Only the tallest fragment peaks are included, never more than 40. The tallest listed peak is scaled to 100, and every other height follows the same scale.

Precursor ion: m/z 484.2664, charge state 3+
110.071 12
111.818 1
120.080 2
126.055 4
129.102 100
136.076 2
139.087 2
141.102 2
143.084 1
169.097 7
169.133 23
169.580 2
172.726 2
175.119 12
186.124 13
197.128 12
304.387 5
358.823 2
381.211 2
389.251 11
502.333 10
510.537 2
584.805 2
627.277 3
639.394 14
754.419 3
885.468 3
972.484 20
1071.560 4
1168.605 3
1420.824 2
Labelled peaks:
immonium H	110.071
b2-NH3	169.097
int PV-CO	169.133
y1	175.119
b2	186.124
int PV	197.128
int PPVS	381.211
y3	389.251
y4	502.333
y10²⁺	584.805
int PPVSMD	627.277
y5	639.394
y6	754.419
y7	885.468
y8	972.484
y9	1071.560
y10	1168.605
Potential peptides:
- GKPPVSMDHLTIR 99%
Elemental formula: C63H107N19O18S; Bonds covered: 10 of 12; Source protein: Sm domain-containing protein (PCOR1329_LOCUS48807, A0ABN9UIC6); Protein positions: 777-789; Order not shown by the fragments: G1-K2, T11-I12

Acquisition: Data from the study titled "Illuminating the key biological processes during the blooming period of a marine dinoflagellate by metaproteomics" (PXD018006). In terms of species, the sample is from Prorocentrum donghaiense. Metaproteomic comparison of field-collected cells of the bloom-forming marine dinoflagellate Prorocentrum donghaiense at non-bloom, mid-bloom and late-bloom stages, asking how high biomass growth is sustained under low CO2 and inorganic nutrients. The deposited runs appear to be high-pH fractions of peptide samples. Proteolytic enzyme: trypsin. Instrument: Q Exactive HF (fragmentation by HCD).